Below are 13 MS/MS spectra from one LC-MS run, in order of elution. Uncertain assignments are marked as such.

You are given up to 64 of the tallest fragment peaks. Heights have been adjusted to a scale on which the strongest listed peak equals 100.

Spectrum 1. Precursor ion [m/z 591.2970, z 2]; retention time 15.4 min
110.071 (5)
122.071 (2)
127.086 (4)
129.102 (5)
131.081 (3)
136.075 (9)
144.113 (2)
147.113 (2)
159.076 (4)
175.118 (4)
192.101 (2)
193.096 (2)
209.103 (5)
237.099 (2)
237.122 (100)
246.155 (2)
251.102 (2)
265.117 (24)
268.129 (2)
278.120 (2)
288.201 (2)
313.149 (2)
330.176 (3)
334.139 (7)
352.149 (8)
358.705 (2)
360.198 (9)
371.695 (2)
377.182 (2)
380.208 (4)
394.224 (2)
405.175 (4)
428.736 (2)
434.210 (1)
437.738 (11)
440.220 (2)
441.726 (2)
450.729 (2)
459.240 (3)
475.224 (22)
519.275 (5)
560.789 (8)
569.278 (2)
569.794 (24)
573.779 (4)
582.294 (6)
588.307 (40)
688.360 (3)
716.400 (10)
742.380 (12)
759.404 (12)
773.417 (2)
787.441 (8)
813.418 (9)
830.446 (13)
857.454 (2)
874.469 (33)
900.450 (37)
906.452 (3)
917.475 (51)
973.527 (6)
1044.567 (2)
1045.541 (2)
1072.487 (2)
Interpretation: TYSAK(+43.01)LDNAR
P(correct): 0.90
Mass error: -3.6 ppm
Fragment ions:
175.118,y(1)
246.155,y(2)
360.198,y(3)
475.224,y(4)
588.307,y(5)
759.404,y(6)
380.208,y(6)++
830.446,y(7)
917.475,y(8)
459.240,y(8)++
265.117,b(2)
352.149,b(3)
742.380,y(6)-NH3
371.695,y(6)-NH3++
813.418,y(7)-NH3
900.450,y(8)-NH3
450.729,y(8)-NH3++
334.139,b(3)-H2O
405.175,b(4)-H2O
237.122,a(2)
582.294,prec-H2O++
131.081,internal-SA-CO
159.076,internal-SA
251.102,internal-YS
330.176,internal-SAK(+43.01)
136.075,Imm-Y

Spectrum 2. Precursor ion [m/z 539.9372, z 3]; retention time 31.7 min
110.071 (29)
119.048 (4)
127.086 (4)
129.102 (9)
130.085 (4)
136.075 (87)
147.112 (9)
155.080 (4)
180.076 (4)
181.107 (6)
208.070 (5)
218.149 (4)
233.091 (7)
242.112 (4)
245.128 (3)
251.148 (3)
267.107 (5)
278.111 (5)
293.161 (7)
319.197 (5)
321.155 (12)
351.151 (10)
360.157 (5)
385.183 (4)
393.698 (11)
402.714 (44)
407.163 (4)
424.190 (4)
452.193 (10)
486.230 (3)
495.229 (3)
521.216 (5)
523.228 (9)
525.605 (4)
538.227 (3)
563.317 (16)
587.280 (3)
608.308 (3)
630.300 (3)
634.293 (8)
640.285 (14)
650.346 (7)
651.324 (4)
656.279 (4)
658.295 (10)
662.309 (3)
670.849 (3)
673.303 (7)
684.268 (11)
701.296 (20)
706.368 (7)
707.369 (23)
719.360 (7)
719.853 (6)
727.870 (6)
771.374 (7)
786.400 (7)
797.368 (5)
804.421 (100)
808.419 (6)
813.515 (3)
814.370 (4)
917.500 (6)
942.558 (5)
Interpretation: YNDK(+43.01)HIPGSPFTAK
P(correct): 0.85
Mass error: -3.0 ppm
Fragment ions:
147.112,y(1)
218.149,y(2)
319.197,y(3)
563.317,y(5)
650.346,y(6)
707.369,y(7)
804.421,y(8)
402.714,y(8)++
917.500,y(9)
670.849,y(12)++
727.870,y(13)++
278.111,b(2)
701.296,b(5)
351.151,b(5)++
129.102,y(1)-H2O
130.085,y(1)-NH3
719.360,y(13)-NH3++
684.268,b(5)-NH3
673.303,a(5)
127.086,internal-PG-CO
155.080,internal-PG
242.112,internal-PGS
245.128,internal-PF
251.148,internal-HI
424.190,internal-DK(+43.01)H
486.230,internal-PGSPF
587.280,internal-PGSPFT
110.071,Imm-H
136.075,Imm-Y

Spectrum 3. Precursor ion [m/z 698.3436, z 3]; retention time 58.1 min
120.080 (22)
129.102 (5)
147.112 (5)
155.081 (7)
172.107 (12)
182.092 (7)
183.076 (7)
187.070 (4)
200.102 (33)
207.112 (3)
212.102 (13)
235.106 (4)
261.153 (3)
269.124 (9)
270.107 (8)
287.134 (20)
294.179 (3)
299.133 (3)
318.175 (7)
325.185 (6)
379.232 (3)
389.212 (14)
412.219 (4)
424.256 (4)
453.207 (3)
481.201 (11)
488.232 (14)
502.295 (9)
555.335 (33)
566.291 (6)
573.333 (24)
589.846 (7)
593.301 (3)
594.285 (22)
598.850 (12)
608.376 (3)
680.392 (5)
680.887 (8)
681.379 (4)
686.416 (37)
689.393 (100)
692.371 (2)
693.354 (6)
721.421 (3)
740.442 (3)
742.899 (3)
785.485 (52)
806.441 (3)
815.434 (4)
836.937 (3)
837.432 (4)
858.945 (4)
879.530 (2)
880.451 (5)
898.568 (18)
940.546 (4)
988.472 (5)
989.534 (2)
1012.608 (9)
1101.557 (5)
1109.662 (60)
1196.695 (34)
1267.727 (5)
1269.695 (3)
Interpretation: ADFSGMSQTDLSLSK(+43.01)VVHK
P(correct): 0.35
Fragment ions:
147.112,y(1)
740.442,y(6)
940.546,y(8)
1269.695,y(11)
742.899,y(13)++
836.937,y(15)++
880.451,y(16)++
187.070,b(2)
129.102,y(1)-H2O
120.080,Imm-F
837.432,y(15)++ isotope

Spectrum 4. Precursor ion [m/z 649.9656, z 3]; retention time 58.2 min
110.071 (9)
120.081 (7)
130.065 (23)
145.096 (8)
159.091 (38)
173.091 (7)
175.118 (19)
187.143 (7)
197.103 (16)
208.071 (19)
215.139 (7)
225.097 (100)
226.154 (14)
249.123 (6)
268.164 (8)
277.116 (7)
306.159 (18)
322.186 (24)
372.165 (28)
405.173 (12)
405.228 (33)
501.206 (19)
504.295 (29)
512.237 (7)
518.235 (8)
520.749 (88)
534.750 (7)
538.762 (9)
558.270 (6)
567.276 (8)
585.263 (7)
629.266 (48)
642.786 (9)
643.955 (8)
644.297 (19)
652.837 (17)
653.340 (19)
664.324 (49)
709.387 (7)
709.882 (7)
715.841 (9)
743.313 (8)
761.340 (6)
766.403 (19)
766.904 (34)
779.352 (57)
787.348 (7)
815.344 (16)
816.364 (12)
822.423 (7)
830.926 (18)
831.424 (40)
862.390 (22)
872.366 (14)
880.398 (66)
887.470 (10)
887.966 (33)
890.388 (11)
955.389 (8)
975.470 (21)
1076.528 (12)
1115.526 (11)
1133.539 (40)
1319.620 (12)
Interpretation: SHFEQWGT(-18.01)LTDC(+57.02)VVMR
P(correct): 0.55
Also possible: SHFEQWGTLT(-18.01)DC(+57.02)VVMR, probability 0.25
Fragment ions (best match):
175.118,y(1)
306.159,y(2)
405.228,y(3)
504.295,y(4)
664.324,y(5)
779.352,y(6)
880.398,y(7)
1076.528,y(9)
538.762,y(9)++
1133.539,y(10)
567.276,y(10)++
1319.620,y(11)
862.390,y(14)++
225.097,b(2)
372.165,b(3)
501.206,b(4)
629.266,b(5)
815.344,b(6)
872.366,b(7)
534.750,b(9)++
642.786,b(11)++
761.340,y(6)-H2O
975.470,y(8)-H2O
1115.526,y(10)-H2O
558.270,y(10)-H2O++
197.103,a(2)
787.348,a(6)
643.955,prec-H2O+++
187.143,internal-LT-CO
215.139,internal-LT
249.123,internal-FE-CO
277.116,internal-FE
405.173,internal-FEQ
110.071,Imm-H
120.081,Imm-F
159.091,Imm-W

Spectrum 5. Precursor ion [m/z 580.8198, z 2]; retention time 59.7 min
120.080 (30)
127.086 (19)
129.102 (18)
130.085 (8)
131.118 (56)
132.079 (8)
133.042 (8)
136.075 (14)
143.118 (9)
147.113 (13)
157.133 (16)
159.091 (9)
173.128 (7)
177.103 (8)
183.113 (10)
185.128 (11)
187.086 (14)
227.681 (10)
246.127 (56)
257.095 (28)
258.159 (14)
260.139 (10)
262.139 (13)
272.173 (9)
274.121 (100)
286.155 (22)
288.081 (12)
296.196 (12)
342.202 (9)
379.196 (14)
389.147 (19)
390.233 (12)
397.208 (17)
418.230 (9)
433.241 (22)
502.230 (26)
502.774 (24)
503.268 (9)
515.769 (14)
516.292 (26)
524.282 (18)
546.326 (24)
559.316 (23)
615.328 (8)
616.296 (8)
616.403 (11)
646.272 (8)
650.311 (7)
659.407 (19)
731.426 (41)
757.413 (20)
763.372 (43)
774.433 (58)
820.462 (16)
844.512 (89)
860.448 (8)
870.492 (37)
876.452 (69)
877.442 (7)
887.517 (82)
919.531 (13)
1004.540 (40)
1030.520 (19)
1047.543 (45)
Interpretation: IC(+57.02)LDILK(+43.01)DK
P(correct): 0.90
Mass error: -1.8 ppm
Fragment ions:
147.113,y(1)
262.139,y(2)
433.241,y(3)
546.326,y(4)
659.407,y(5)
774.433,y(6)
887.517,y(7)
1047.543,y(8)
524.282,y(8)++
274.121,b(2)
502.230,b(4)
129.102,y(1)-H2O
130.085,y(1)-NH3
757.413,y(6)-NH3
870.492,y(7)-NH3
1030.520,y(8)-NH3
515.769,y(8)-NH3++
246.127,a(2)
342.202,internal-LDI
389.147,internal-C(+57.02)LD
133.042,Imm-C(cam)

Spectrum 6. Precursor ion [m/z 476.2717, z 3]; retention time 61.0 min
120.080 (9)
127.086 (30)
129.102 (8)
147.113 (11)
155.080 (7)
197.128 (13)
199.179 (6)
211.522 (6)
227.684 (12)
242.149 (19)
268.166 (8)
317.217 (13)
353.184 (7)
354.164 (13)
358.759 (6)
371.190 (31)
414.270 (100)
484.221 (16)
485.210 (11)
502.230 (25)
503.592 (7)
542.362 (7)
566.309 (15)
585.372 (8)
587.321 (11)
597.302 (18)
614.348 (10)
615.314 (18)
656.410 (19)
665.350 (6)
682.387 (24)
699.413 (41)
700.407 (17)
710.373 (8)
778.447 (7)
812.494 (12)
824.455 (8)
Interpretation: QLEMILNK(+43.01)PGLK
P(correct): 0.90
Mass error: -5.7 ppm
Fragment ions:
147.113,y(1)
317.217,y(3)
414.270,y(4)
585.372,y(5)
699.413,y(6)
812.494,y(7)
242.149,b(2)
371.190,b(3)
502.230,b(4)
615.314,b(5)
129.102,y(1)-H2O
682.387,y(6)-NH3
353.184,b(3)-H2O
354.164,b(3)-NH3
484.221,b(4)-H2O
485.210,b(4)-NH3
597.302,b(5)-H2O
587.321,a(5)
127.086,internal-PG-CO
155.080,internal-PG
268.166,internal-PGL

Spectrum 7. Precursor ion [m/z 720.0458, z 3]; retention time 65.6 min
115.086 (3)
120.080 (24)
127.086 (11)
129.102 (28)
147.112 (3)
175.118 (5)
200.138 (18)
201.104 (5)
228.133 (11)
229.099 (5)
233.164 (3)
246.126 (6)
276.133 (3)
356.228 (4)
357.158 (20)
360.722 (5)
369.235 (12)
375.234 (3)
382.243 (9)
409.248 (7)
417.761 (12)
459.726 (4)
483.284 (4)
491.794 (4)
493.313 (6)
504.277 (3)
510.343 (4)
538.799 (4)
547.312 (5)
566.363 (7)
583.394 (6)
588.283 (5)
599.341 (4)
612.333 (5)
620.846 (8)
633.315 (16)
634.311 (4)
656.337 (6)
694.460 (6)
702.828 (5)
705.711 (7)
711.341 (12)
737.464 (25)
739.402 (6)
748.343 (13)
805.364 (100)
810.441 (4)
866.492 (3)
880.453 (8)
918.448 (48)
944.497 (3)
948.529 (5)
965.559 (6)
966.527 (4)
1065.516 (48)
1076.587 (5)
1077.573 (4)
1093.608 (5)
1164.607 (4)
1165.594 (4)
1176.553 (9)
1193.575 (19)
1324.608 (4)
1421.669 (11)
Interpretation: NLKPIK(+43.01)PMQFLGDEETVR
P(correct): 0.90
Mass error: -4.5 ppm
Fragment ions:
175.118,y(1)
375.234,y(3)
504.277,y(4)
633.315,y(5)
748.343,y(6)
805.364,y(7)
918.448,y(8)
459.726,y(8)++
1065.516,y(9)
1193.575,y(10)
1324.608,y(11)
1421.669,y(12)
711.341,y(12)++
228.133,b(2)
356.228,b(3)
566.363,b(5)
737.464,b(6)
369.235,b(6)++
417.761,b(7)++
965.559,b(8)
483.284,b(8)++
1093.608,b(9)
547.312,b(9)++
620.846,b(10)++
1176.553,y(10)-NH3
588.283,y(10)-H2O++
702.828,y(12)-NH3++
360.722,b(6)-NH3++
409.248,b(7)-NH3++
948.529,b(8)-NH3
1076.587,b(9)-NH3
538.799,b(9)-NH3++
612.333,b(10)-NH3++
200.138,a(2)
201.104,internal-PM-CO
229.099,internal-PM
276.133,internal-QF
357.158,internal-PMQ
382.243,internal-PIK(+43.01)
120.080,Imm-F

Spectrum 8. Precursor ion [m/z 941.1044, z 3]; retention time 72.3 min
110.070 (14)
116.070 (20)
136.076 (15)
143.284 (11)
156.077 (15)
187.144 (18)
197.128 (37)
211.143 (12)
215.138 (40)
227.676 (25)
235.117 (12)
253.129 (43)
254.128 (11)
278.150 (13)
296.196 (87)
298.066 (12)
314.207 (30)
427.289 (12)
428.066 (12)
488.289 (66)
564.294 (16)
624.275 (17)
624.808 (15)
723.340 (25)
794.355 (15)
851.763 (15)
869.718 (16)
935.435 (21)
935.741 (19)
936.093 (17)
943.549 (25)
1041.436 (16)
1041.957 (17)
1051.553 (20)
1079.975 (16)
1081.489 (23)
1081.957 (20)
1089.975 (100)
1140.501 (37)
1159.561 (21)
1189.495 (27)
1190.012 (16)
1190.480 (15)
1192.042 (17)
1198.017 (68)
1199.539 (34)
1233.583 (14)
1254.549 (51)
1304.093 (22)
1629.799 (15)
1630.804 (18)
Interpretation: LTVIDTPGFGDHINNENC(+57.02)WQPIMK, carrying a sodium ion in place of a proton (+21.982 Da) at an undetermined site
P(correct): 0.40
Fragment ions:
278.150,y(2)
488.289,y(4)
1041.436,y(17)++
1089.975,y(18)++
1140.501,y(19)++
1198.017,y(20)++
1254.549,y(21)++
1304.093,y(22)++
215.138,b(2)
314.207,b(3)
427.289,b(4)
1189.495,y(20)-NH3++
197.128,b(2)-H2O
296.196,b(3)-H2O
187.144,a(2)
935.435,prec-NH3+++
211.143,internal-PI
110.070,Imm-H

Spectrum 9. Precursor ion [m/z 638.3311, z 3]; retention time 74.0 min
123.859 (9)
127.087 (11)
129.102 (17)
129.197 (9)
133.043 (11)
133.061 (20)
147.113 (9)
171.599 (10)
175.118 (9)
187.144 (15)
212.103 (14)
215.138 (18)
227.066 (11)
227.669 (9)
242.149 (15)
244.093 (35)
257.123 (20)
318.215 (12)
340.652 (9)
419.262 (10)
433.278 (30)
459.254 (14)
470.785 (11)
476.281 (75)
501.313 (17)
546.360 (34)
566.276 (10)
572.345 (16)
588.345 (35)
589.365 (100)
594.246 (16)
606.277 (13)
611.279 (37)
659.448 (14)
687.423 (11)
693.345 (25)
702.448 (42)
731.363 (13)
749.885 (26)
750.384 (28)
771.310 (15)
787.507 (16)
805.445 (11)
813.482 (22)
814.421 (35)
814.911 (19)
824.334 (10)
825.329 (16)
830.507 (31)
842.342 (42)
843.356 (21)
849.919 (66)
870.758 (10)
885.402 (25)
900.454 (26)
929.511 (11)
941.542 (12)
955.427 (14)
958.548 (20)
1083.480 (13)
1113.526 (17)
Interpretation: DQGPNVC(+57.02)ALQQILGTK(+43.01)K
P(correct): 0.90
Mass error: -6.4 ppm
Fragment ions:
147.113,y(1)
318.215,y(2)
419.262,y(3)
476.281,y(4)
589.365,y(5)
702.448,y(6)
830.507,y(7)
244.093,b(2)
611.279,b(6)
771.310,b(7)
842.342,b(8)
955.427,b(9)
1083.480,b(10)
129.102,y(1)-H2O
459.254,y(4)-NH3
572.345,y(5)-NH3
813.482,y(7)-NH3
941.542,y(8)-NH3
470.785,y(8)-H2O++
227.066,b(2)-NH3
594.246,b(6)-NH3
824.334,b(8)-H2O
825.329,b(8)-NH3
212.103,internal-PN
242.149,internal-LQ
257.123,internal-QQ
133.043,Imm-C(cam)

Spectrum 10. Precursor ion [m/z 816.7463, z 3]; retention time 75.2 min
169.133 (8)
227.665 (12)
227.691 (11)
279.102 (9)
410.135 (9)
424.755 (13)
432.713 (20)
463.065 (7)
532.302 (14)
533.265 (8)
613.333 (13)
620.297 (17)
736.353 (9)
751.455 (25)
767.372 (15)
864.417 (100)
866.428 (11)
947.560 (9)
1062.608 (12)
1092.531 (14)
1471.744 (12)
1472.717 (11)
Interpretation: RPLVK(+43.01)NPVDYMDLPFSSSPSR
P(correct): 0.85
Also possible: (+43.01)-RPLVKNPVDYMDLPFSSSPSR, probability 0.05
Mass error: -3.9 ppm
Fragment ions (best match):
533.265,y(5)
620.297,y(6)
767.372,y(7)
864.417,y(8)
432.713,y(8)++
1092.531,y(10)
751.455,b(6)
424.755,b(7)++
947.560,b(8)
1062.608,b(9)
613.333,b(10)++
1471.744,b(12)
410.135,internal-DYM

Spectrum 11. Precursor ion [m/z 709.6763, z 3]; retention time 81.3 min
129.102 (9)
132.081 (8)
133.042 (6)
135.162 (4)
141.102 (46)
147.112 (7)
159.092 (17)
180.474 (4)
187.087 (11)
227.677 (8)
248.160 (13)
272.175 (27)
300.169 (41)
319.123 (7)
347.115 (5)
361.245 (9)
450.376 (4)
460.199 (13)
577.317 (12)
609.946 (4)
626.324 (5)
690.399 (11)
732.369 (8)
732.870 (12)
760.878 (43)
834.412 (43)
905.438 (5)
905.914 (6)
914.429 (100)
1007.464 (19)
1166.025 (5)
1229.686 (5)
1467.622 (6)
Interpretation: IWC(+57.02)FGPDGTGPNILTDITK with a sodium ion in place of a proton (+21.982 Da) (unlocalised)
P(correct): 0.90
Fragment ions:
147.112,y(1)
248.160,y(2)
361.245,y(3)
577.317,y(5)
690.399,y(6)
732.369,y(14)++
760.878,y(15)++
834.412,y(16)++
914.429,y(17)++
1007.464,y(18)++
300.169,b(2)
460.199,b(3)
129.102,y(1)-H2O
905.914,y(17)-NH3++
272.175,a(2)
319.123,internal-WC(+57.02)-CO
347.115,internal-WC(+57.02)
133.042,Imm-C(cam)
159.092,Imm-W
732.870,y(14)++ isotope

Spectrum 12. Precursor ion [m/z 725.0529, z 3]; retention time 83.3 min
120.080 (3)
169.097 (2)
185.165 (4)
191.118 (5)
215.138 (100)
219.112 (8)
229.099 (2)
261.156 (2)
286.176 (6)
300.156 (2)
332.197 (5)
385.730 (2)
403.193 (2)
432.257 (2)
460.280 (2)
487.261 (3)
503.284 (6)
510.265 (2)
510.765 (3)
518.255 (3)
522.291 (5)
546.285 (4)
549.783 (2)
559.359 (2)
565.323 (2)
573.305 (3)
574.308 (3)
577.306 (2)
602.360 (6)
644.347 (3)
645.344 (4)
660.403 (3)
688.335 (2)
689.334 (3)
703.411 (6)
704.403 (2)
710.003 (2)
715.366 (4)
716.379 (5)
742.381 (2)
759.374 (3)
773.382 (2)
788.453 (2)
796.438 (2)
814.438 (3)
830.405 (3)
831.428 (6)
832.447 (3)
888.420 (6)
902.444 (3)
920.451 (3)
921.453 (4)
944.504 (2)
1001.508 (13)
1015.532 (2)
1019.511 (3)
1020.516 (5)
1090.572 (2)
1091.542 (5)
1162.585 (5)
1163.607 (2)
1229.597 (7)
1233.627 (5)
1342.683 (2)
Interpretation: VLDFEHFLPMLQTVAK(+43.01)NK
P(correct): 0.85
Also possible: VLDFEHFLPMLQTVAKNK(+43.01), probability 0.05
Mass error: -1.5 ppm
Fragment ions (best match):
261.156,y(2)
432.257,y(3)
602.360,y(5)
703.411,y(6)
888.420,b(7)
1001.508,b(8)
549.783,b(9)++
1229.597,b(10)
1342.683,b(11)
814.438,y(7)-NH3
185.165,a(2)
120.080,Imm-F

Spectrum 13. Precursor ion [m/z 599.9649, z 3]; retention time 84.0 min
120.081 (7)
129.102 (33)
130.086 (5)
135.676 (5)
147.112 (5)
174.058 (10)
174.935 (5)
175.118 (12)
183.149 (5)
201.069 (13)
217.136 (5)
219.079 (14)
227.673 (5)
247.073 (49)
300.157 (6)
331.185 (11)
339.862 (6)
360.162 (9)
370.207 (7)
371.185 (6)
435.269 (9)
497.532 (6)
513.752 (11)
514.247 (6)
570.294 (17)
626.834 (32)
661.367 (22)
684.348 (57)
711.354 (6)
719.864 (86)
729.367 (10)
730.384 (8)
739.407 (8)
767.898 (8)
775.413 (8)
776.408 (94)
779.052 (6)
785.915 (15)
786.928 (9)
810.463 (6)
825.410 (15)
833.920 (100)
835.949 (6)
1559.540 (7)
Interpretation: none found

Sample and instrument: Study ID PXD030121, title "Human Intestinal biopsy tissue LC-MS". Biological source: Homo sapiens. Biopsy ground in liquid nitrogen, TCA/acetone precipitation, urea solubilisation, reduction/alkylation, trypsin digestion; EASY-nLC 1200 nanoflow LC, Orbitrap Exploris 480, label-free. Cleavage enzyme: trypsin. The mass spectrometer used was Orbitrap Exploris 480, with HCD as the fragmentation method.